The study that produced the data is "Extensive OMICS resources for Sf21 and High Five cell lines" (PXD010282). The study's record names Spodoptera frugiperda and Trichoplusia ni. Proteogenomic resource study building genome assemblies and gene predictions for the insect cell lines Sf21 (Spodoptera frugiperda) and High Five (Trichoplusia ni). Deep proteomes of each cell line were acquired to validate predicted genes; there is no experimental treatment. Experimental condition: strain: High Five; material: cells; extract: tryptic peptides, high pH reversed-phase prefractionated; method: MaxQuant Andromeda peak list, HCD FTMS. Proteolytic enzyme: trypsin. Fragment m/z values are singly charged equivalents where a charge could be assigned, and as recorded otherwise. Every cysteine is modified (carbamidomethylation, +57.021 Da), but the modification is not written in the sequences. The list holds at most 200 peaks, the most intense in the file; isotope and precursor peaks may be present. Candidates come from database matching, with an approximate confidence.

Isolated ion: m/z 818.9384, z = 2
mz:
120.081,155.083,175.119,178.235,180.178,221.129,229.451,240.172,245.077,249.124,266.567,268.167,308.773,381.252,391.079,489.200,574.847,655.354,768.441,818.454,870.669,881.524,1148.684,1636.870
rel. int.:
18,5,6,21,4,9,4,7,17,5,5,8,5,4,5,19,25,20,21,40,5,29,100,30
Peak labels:
175.119 y1 +R
655.354 y5
768.441 y6 +L
881.524 y7 +I
1148.684 y10 +PGI
574.847 y10^2
489.200 b4
1636.870 prec
155.083 int PG
221.129 int FT-28
249.124 int FT
268.167 int PGI
381.252 int PGII
120.081 F immonium
Possible identities:
1. [Gln->pyro-Glu]-QEFTPGIILHTLER (0.90)
Chemical formula: C75H117N19O22 | Mass error: +0.1 ppm | Matched intensity: 73% | Bond coverage: 5 of 13 | Source protein: WD repeat-containing protein 18 (LOC113499888, A0A7E5W6N1) | Protein positions: 336-349 | Neutral mass: 1635.862 Da | Stretches of unproven order: Q1-T4, P5-I7, H10-E13